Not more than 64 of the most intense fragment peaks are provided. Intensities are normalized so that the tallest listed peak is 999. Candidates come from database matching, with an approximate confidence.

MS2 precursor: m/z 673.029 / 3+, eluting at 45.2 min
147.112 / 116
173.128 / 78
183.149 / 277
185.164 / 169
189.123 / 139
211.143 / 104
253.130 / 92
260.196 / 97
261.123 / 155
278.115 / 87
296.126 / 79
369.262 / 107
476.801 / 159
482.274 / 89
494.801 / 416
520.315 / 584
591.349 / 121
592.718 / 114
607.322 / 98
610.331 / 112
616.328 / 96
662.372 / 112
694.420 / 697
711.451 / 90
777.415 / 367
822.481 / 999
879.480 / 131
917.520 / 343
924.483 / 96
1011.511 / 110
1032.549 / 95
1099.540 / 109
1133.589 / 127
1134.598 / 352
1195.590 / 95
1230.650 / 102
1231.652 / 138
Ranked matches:
#1 VIRPLDQPSSFDAAPYIK - very high
Modifications: none; Elemental formula: C93H145N23O27; Calculated monoisotopic mass: 2016.0680 Da; Intensity explained: 58%; Cleavages seen: 10 of 17; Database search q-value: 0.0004; Precursor neutral mass: 2016.065 Da
Labelled peaks: b7 822.48, b6 694.42, y4 520.32, y7 777.42, internal PL-CO 183.15, a2 185.16, internal PY 261.12, y5 591.35, y1 147.11, y9 1011.51, b3 369.26, internal PL 211.14, y2 260.20, y8 924.48, y11 1195.59, internal RPLD 482.27

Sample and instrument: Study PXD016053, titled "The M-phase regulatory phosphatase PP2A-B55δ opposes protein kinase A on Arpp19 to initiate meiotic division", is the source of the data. The sample material stems from Xenopus laevis. Proteins were digested with trypsin. Instrument | Q Exactive Plus.